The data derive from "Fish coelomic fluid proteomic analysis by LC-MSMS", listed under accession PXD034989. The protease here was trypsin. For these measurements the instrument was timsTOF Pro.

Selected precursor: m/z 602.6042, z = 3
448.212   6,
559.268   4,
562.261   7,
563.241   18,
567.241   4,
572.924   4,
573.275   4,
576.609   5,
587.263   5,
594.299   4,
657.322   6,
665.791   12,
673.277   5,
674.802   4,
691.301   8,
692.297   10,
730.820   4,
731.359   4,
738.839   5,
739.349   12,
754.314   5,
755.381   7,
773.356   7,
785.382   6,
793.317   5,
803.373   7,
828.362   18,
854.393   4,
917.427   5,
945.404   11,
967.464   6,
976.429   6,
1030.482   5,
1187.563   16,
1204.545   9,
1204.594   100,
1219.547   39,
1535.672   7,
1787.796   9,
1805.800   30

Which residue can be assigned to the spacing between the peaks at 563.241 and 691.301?
Between the peaks lies a gap of 128.060, matching glutamine (Q), for which the residue mass is 128.059.

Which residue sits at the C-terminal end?
Arginine (R)

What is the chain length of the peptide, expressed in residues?
The peptide has 15 residues.

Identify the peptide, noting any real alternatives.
{"AEEKEPFFHQDGSER": "99%"}

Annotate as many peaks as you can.
1219.547,y(10)
1805.800,p
828.362,y(7)
563.241,y(5)
665.791,y(11)-H2O 2+
691.301,y(6)
803.373,y(13) 2+
448.212,y(4)
587.263,b(5)
738.839,y(12) 2+
673.277,y(6)-H2O
674.802,y(11) 2+
559.268,a(5)

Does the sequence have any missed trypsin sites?
The number of missed sites is 1: after K4.

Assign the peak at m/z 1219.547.
m/z 1219.547 is due to y(10), that is, the last 10 residues (PFFHQDGSER), charge 1+.

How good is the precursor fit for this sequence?
Error in ppm: -6.0 (calculated m/z 602.6078).